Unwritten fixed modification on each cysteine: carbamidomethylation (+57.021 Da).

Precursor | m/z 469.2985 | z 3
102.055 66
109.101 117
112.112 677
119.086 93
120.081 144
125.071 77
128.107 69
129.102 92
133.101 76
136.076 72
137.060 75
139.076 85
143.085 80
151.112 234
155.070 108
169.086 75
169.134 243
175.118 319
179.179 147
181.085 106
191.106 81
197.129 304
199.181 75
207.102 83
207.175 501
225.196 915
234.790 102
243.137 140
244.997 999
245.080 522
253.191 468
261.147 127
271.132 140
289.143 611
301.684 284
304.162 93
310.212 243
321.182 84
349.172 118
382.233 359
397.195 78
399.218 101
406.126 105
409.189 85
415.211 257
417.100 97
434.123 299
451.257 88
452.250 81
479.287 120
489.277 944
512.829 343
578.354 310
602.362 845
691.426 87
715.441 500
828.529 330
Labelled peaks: [(175.118, "y1 +R"), (304.162, "y2 +E"), (489.277, "y4 +GK"), (602.362, "y5 +L"), (301.684, "y5²⁺"), (715.441, "y6 +L"), (828.529, "y7 +L"), (512.829, "y9²⁺ +PV"), (253.191, "b2 +[+26.0157]-LL"), (382.233, "b3 +E"), (479.287, "b4 +P"), (578.354, "b5 +V"), (112.112, "a1"), (225.196, "a2"), (169.134, "int PV-CO"), (197.129, "int PV"), (310.212, "int PVL"), (102.055, "immonium E")]
Putative peptide: [+26.0157]-LLEPVLLLGKER (confidence 0.85)
Modifications: an acetaldehyde adduct on the N-terminus | Theoretical neutral mass: 1404.8704 Da | Mass error: +2.3 ppm | Share of listed intensity explained: 53% | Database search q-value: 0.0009

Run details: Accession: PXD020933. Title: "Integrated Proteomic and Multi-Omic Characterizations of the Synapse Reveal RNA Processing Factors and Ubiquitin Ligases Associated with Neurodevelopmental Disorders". Species listed for the study: Homo sapiens and Mus musculus. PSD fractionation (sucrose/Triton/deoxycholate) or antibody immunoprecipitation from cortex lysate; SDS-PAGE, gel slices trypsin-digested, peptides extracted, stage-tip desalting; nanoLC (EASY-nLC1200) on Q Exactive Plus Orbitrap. The sample: strain: hiPSC-derived induced neurons; material: induced neurons; time: 3 weeks; extract: postsynaptic density fraction. Protein digestion was performed with trypsin. These are HCD spectra.